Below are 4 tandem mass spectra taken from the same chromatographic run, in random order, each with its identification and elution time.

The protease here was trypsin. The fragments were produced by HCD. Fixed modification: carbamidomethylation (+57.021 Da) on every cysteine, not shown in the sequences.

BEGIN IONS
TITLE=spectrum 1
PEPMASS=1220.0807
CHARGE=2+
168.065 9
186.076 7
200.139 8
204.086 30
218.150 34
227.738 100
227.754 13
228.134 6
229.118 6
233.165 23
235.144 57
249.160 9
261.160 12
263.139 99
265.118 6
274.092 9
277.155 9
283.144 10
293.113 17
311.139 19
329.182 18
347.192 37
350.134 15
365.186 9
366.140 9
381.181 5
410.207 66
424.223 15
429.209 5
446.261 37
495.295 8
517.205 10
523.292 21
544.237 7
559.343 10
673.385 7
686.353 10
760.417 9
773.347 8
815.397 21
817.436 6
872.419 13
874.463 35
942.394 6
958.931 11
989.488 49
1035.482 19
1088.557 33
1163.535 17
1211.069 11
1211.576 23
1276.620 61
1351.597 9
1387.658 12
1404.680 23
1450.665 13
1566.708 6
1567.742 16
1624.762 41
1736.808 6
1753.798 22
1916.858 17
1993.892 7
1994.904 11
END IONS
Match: VYFIYEGYQGMVDGGSNIVEAK, 99%
Annotation: y(2)-H2O 200.139; y(2) 218.150; int NI 228.134; int VE 229.118; int FI-CO 233.165; a(2) 235.144; int IY-CO 249.160; int FI 261.160; b(2) 263.139; int YE-CO 265.118; int IY 277.155; int YF-CO 283.144; int YE 293.113; int YF 311.139; y(3)-H2O 329.182; y(3) 347.192; int YEG 350.134; b(3) 410.207; int YFI 424.223; y(4) 446.261; a(4) 495.295; b(4) 523.292; y(5) 559.343; y(6) 673.385; b(5) 686.353; y(7) 760.417; b(6) 815.397; y(8) 817.436; b(7) 872.419; y(9) 874.463; y(18)++ 958.931; y(10) 989.488; b(8) 1035.482; y(11) 1088.557; b(9) 1163.535; precursor-H2O++ 1211.069; precursor-NH3++ 1211.576; y(13) 1276.620; b(11) 1351.597; y(14)-NH3 1387.658; y(14) 1404.680; b(12) 1450.665; y(15) 1567.742; y(16) 1624.762; y(17) 1753.798; y(18) 1916.858; b(18) 1993.892; b(18) 13C 1994.904
Eluted at 41.1 min

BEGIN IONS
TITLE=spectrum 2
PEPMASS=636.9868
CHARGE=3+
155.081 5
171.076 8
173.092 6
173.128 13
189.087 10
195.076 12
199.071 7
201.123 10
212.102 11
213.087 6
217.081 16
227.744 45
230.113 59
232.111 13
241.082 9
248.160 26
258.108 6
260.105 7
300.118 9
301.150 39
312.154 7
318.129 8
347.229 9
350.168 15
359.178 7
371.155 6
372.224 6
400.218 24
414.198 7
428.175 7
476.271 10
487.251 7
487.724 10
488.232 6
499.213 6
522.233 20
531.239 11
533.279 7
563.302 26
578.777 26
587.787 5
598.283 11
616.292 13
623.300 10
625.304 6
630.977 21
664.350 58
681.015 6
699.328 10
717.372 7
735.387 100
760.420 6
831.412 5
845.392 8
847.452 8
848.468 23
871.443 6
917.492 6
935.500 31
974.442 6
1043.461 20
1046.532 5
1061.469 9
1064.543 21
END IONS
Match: TQAVSETQESLATSEVTK, 99%
Annotation: int AT-H2O 155.081; int TS-H2O 171.076; int AT 173.092; int SL-CO 173.128; int TS 189.087; int SE-H2O 199.071; int SL 201.123; b(2)-H2O 212.102; b(2)-NH3 213.087; int SE 217.081; b(2) 230.113; y(2) 248.160; int QE 258.108; int SET-H2O 300.118; b(3) 301.150; int SET 318.129; y(3) 347.229; a(4) 372.224; b(4) 400.218; y(4) 476.271; b(5) 487.251; y(5) 563.302; b(6)-H2O 598.283; b(6) 616.292; precursor-H2O+++ 630.977; y(6) 664.350; b(7)-H2O 699.328; y(7)-H2O 717.372; y(7) 735.387; y(16)-H2O++ 831.412; b(8) 845.392; y(8) 848.468; y(9)-H2O 917.492; y(9) 935.500; b(9) 974.442; b(10)-H2O 1043.461; y(10)-H2O 1046.532; b(10) 1061.469; y(10) 1064.543
Eluted at 26.9 min

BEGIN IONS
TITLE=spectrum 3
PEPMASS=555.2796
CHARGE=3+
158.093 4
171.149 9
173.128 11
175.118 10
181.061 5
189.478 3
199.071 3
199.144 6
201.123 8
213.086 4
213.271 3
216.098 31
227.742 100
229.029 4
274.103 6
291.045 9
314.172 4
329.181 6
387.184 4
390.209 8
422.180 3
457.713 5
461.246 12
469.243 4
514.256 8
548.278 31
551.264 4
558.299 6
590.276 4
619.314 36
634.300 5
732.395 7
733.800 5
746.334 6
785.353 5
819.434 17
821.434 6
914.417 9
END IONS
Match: SQISADSGVSLASASQR, 99%
Annotation: y(1)-NH3 158.093; int IS-CO 173.128; y(1) 175.118; b(2)-NH3 199.071; int IS 201.123; b(2) 216.098; int SAD 274.103; b(3) 329.181; int ISAD 387.184; y(3) 390.209; y(4) 461.246; b(5)-H2O 469.243; y(5) 548.278; y(6) 619.314; y(7) 732.395; b(8) 746.334; y(8) 819.434; b(10)-H2O 914.417
Eluted at 27.6 min

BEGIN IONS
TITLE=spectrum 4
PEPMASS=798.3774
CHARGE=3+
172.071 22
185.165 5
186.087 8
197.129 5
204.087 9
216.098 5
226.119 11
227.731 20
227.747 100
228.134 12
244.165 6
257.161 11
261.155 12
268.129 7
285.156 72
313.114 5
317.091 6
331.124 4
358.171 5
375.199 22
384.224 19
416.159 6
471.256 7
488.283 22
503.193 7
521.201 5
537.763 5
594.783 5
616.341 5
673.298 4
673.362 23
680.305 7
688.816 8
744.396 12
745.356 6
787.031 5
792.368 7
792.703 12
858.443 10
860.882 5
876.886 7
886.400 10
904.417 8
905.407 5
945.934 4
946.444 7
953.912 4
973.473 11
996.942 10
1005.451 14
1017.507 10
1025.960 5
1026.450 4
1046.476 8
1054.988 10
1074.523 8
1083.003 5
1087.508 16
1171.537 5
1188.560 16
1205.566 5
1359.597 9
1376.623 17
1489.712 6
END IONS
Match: NGLVSSCSVIGMTNDNAGQLNNK, 99%
Annotation: b(2) 172.071; int NA 186.087; int TN 216.098; int LN 228.134; a(3) 257.161; y(2) 261.155; b(3)-NH3 268.129; b(3) 285.156; int TND-H2O 313.114; int TND 331.124; y(3)-NH3 358.171; y(3) 375.199; b(4) 384.224; b(5) 471.256; y(4) 488.283; y(11)++ 594.783; y(5) 616.341; y(6) 673.362; y(13)-NH3++ 680.305; y(13)++ 688.816; y(7) 744.396; y(14)++ 745.356; precursor-H2O+++ 792.368; precursor-NH3+++ 792.703; y(8) 858.443; b(9)-H2O 886.400; b(9) 904.417; y(9) 973.473; y(19)-NH3++ 996.942; y(19)++ 1005.451; b(10) 1017.507; y(20)-NH3++ 1046.476; y(20)++ 1054.988; b(11) 1074.523; y(10) 1087.508; y(11)-NH3 1171.537; y(11) 1188.560; b(12) 1205.566; y(13)-NH3 1359.597; y(13) 1376.623; y(14) 1489.712
Eluted at 33.2 min